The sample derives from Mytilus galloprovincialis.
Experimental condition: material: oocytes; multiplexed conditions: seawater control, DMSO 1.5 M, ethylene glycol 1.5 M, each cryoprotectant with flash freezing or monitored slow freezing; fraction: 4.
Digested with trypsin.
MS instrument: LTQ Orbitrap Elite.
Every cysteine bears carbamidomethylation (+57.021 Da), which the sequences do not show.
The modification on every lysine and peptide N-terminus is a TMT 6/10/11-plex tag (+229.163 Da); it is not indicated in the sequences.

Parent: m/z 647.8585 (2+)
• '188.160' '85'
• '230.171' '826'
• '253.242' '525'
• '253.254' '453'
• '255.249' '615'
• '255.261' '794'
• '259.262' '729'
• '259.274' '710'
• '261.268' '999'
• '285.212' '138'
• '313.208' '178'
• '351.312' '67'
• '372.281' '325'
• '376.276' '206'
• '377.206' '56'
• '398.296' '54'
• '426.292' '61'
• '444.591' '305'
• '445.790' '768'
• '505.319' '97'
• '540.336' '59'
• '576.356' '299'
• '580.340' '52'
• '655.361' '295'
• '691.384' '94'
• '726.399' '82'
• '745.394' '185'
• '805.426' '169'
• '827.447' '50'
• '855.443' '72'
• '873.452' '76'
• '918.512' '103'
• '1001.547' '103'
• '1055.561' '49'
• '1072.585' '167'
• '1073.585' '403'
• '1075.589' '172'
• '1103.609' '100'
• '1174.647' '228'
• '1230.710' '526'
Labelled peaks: y1 = 376.276; y2 = 505.319; y3 = 576.356; y4 = 691.384; y5 = 805.426; y6 = 918.512; b1 = 377.206; b2-CH4SO = 426.292; b3-CH4SO = 540.336; b4-CH4SO = 655.361; b5-CH4SO = 726.399; b6-CH4SO = 855.443; tag ion = 230.171
Proposed peptides:
  M[Oxidation]INDAEK [good]
PTMs: oxidation on M1; Formula: C49[13C]8H97N11[15N]2O18S; Theoretical neutral mass: 1293.7004 Da; Backbone bonds with an ion: 6 of 6; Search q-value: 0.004; Observed mass: 1293.702 Da; Order taken from the database: none